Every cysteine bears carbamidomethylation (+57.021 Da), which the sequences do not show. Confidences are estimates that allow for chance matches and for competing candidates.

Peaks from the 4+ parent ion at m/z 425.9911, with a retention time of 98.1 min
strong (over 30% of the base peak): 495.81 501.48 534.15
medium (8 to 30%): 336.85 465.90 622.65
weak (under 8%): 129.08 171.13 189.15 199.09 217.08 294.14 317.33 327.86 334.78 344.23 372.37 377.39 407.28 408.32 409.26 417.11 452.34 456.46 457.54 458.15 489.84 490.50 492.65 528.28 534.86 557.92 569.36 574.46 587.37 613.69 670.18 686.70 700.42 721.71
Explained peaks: 408.32 y7(2+), 465.90 y8(2+) +D, 501.48 y9(2+) +A, 557.92 y10(2+) +I, 372.37 y10(3+), 622.65 y11(2+) +E, 686.70 y12(2+) +K, 495.81 y13(3+) +I, 534.15 y14(3+) +D, 217.08 b2 +TD, 587.37 b5 +IKE, 569.36 b5-H2O, 189.15 a2
Call: TDIKEIADKIEQGIK
Confidence: almost certain, 99%
Modifications: none | Cleavages seen: 8 of 14 | Taxon: Staphylococcus aureus | Order not shown by the fragments: K9-K15

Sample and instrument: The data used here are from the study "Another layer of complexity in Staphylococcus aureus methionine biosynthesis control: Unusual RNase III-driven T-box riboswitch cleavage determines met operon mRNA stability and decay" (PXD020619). The sample was sourced from Staphylococcus aureus subsp. aureus str. Newman. Sample details: strain: Newman; material: cells; medium: chemically defined medium without methionine; treatment: methionine addition after methionine deprivation; dose: 10 mM methionine; time: 60 min after methionine addition; method: Orbitrap Elite, label-free. Proteins were digested with trypsin. Peptides were fragmented with CID. Low-resolution MS/MS; allow 0.5 m/z on fragment masses.